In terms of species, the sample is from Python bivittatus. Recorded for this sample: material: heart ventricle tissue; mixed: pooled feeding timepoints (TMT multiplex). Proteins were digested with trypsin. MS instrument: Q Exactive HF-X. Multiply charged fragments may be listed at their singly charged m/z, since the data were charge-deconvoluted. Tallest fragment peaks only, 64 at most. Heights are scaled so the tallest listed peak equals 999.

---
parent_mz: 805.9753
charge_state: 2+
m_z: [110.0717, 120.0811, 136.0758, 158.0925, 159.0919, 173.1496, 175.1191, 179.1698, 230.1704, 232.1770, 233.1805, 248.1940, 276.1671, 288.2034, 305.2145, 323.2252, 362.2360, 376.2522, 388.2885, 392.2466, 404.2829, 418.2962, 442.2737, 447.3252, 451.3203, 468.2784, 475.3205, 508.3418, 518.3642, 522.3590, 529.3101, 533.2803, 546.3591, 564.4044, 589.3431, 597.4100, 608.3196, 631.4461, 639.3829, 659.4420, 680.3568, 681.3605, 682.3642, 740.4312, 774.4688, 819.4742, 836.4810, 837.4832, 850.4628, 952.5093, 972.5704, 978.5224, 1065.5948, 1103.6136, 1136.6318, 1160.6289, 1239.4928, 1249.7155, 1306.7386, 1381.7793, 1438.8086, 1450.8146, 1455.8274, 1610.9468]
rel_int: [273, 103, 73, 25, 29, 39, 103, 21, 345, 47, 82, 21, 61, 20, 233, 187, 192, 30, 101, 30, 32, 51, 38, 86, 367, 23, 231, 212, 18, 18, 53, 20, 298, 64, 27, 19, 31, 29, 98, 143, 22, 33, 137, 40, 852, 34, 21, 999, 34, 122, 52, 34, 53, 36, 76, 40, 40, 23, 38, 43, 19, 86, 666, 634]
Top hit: [+304.2071]-GIALDPTMGK[+304.2071]
Match probability: 99%
Runners-up: -
Mods: a TMTpro tag on the N-terminus and a TMTpro tag on K10 | Chemical formula: C59[13C]14H125N13[15N]4O20S | Monoisotopic mass: 1609.9359 Da | Error: +0.1 ppm | Intensity explained: 61% | Backbone bonds with an ion: 9 of 9 | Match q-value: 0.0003 | Protein match: Low-density lipoprotein receptor-related protein 1-like (LOC103057228, A0A9F5J1Y1) | Measured neutral mass: 1609.936 Da
Explained peaks:
m/z 305.2145: intact tag
m/z 362.2360: b1
m/z 447.3252: a2
m/z 451.3203: y1
m/z 475.3205: b2
m/z 508.3418: y2
m/z 518.3642: a3
m/z 546.3591: b3
m/z 631.4461: a4
m/z 639.3829: y3
m/z 659.4420: b4
m/z 740.4312: y4
m/z 774.4688: b5
m/z 819.4742: y5-H2O
m/z 837.4832: y5
m/z 952.5093: y6
m/z 972.5704: b7
m/z 1065.5948: y7
m/z 1103.6136: b8
m/z 1136.6318: y8
m/z 1160.6289: b9
m/z 1249.7155: y9
m/z 1610.9468: precursor